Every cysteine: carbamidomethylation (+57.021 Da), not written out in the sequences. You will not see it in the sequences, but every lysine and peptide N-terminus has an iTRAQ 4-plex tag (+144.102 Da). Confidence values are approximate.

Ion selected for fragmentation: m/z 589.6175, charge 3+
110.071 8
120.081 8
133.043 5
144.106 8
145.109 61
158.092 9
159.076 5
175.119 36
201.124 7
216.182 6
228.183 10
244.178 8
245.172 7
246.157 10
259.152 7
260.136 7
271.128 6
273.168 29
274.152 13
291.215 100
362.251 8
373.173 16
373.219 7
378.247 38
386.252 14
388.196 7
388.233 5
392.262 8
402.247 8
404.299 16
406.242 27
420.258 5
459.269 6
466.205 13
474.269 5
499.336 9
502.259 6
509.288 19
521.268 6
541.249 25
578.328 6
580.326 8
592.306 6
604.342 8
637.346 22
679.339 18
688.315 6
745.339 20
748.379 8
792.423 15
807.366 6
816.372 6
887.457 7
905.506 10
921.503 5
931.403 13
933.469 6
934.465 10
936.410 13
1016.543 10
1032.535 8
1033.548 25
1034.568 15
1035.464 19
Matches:
  HSGDFGADAQGAMSK (confident)
PTMs: only the fixed ones
Elemental formula: C68[13C]6H115N21[15N]2O25S
Theoretical neutral mass: 1765.8297 Da
Error: +0.5 ppm
Intensity explained: 43%
Bond coverage: 10 of 14
Precursor neutral mass: 1765.831 Da
Stretches of unproven order: H1-D4, A9-Q10
Assigned peaks: H immonium 110.071; F immonium 120.081; cleaved tag 145.109; b4++ 271.128; y1 291.215; b6++ 373.173; y2 378.247; b8++ 466.205; y3 509.288; b4 541.249; y4 580.326; y5 637.346; b5 688.315; b6 745.339; y6-NH3 748.379; b7 816.372; b8 931.403

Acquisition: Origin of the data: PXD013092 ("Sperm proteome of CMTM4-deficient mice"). Origin (species): Mus musculus. Sample details: material: sperm; itraq mix: Cmtm4 knockout and wild type. Proteins were subjected to digestion with trypsin. What were the spectra measured on? Q Exactive.